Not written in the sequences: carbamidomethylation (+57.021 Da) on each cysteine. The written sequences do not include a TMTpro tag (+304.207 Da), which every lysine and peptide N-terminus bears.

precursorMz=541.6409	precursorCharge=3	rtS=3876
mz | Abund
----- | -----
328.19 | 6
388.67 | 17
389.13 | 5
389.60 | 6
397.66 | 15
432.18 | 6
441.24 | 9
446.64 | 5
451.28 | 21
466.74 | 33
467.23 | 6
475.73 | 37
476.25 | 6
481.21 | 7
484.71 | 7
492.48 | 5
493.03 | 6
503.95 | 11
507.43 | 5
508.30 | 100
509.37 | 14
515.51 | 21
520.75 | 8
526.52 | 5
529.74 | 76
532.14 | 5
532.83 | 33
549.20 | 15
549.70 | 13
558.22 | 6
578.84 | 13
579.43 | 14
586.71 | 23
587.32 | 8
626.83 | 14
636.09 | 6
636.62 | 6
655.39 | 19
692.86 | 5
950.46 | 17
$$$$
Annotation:
y1 +K	451.28
y2 +G	508.30
y3 +F	655.39
y3++	328.19
b5++	397.66
b6++ +S	441.24
b7++ +S	484.71
b8++ +F	558.22
b9++ +G	586.71
b5-H2O++	388.67
b6-H2O++	432.18
b7-H2O	950.46
b7-H2O++	475.73
b8-H2O++	549.20
a2	507.43
y2 isotope	509.37
ID: MVTSASSFGK (fairly confident)
Modifications: only the fixed ones
Chemical formula: C59[13C]14H121N13[15N]4O21S
Precursor mass error: +0.9 ppm
Species: Streptomyces formicae
Neutral mass: 1621.901 Da

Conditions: The sample under study is from Streptomyces formicae. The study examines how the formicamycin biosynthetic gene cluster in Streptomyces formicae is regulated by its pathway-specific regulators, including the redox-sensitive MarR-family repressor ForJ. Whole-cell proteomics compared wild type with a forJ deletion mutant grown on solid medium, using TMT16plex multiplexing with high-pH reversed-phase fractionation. Experimental condition: material: whole-cell biomass; medium: SFM agar; time: 5 days growth. Enzymatic digestion was performed using trypsin. The instrument in this experiment was Orbitrap Eclipse; ions were fragmented by CID. Fragments were measured at unit resolution, so match them within 0.5 m/z.